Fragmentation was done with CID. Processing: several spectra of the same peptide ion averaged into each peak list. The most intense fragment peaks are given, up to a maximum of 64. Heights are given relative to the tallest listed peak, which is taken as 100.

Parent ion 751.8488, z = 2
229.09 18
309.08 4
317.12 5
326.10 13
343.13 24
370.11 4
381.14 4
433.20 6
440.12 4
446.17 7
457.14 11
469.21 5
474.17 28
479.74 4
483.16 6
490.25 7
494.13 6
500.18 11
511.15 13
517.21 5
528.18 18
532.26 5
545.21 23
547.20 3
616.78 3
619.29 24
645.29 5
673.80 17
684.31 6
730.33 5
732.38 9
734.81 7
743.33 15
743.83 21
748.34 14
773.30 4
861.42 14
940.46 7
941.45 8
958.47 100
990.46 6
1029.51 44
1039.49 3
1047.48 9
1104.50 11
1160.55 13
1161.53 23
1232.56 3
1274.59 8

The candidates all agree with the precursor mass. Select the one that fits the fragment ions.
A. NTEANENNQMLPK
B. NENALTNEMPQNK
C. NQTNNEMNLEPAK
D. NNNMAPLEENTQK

Choice D (NNNMAPLEENTQK). How many b and y ions match? 1 for A, 0 for B, 0 for C and 13 for D.

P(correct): 0.99
What each peak is:
mz,ion
490.25,y4
619.29,y5 +E
748.34,y6 +E
861.42,y7 +L
958.47,y8 +P
479.74,y8++
1029.51,y9 +A
1160.55,y10 +M
1274.59,y11 +N
229.09,b2 +NN
343.13,b3 +N
474.17,b4 +M
545.21,b5 +A
730.33,y6-H2O
940.46,y8-H2O
941.45,y8-NH3
326.10,b3-NH3
457.14,b4-NH3
528.18,b5-NH3
446.17,a4
517.21,a5
743.33,precursor-NH3++
317.12,internal NMA
684.31,internal PLEENT
743.83,precursor-NH3++ isotope